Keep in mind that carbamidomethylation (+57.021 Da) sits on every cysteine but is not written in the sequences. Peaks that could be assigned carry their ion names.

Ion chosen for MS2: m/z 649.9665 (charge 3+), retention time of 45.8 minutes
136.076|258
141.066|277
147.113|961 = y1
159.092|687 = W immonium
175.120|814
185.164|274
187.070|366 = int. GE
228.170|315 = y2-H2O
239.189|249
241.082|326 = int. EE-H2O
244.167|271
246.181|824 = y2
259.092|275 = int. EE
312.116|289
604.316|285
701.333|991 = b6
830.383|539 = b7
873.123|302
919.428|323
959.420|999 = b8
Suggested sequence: SRAWAEEEAGEQGWDVK [high, 90%]
Mass error: +0.9 ppm | Explained intensity: 65% | Backbone bonds with an ion: 5 of 16 | Residues whose order the peaks leave open: S1-E6, A9-D15

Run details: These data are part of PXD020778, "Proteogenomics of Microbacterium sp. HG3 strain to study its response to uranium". Sample from Microbacterium sp. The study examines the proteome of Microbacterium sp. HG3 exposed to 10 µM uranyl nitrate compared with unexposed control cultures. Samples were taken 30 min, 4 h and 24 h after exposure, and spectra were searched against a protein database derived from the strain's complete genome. Protease: trypsin. MS used: Q Exactive HF.